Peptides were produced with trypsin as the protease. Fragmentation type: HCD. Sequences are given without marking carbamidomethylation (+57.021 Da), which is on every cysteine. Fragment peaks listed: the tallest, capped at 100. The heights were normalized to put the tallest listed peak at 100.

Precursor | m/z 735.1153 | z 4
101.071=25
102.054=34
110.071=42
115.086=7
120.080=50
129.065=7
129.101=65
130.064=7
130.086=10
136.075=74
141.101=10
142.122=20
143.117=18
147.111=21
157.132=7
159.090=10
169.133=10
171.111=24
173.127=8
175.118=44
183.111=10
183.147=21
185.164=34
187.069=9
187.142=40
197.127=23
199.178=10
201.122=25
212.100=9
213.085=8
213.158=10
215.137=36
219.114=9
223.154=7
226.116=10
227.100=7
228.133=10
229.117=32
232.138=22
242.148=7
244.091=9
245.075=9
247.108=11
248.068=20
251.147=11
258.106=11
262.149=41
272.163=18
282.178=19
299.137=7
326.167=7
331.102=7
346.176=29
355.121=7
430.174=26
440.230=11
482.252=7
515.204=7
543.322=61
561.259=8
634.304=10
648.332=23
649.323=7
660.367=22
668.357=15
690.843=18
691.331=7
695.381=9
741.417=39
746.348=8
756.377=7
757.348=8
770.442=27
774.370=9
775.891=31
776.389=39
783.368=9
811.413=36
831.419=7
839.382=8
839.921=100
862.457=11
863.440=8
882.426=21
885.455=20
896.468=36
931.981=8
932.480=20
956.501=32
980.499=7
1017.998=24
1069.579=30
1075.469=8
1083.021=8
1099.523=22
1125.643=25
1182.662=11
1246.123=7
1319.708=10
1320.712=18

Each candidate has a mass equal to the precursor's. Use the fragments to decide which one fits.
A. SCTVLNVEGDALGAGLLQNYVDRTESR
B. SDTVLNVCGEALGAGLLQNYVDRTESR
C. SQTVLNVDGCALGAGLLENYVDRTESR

Candidate A: SCTVLNVEGDALGAGLLQNYVDRTESR. b and y ions matched: 15 for A, 11 for B and 6 for C.

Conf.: near certain, 99%
Ions assigned:
101.071  immonium Q
102.054  immonium E
136.075  immonium Y
175.118  y(1)
242.148  internal ALG
244.091  internal GDA
248.068  b(2)
262.149  y(2)
331.102  b(3)-H2O
430.174  b(4)-H2O
561.259  b(5)
634.304  y(10)²⁺
648.332  y(5)
690.843  y(11)²⁺
746.348  y(6)-NH3
756.377  b(7)-H2O
757.348  b(7)-NH3
774.370  b(7)
775.891  y(13)²⁺
776.389  y(13)²⁺ 13C
811.413  y(14)²⁺
831.419  y(15)-NH3²⁺
839.921  y(15)²⁺
896.468  y(16)²⁺
931.981  y(17)²⁺
980.499  y(18)-H2O²⁺
1017.998  y(19)²⁺
1075.469  b(10)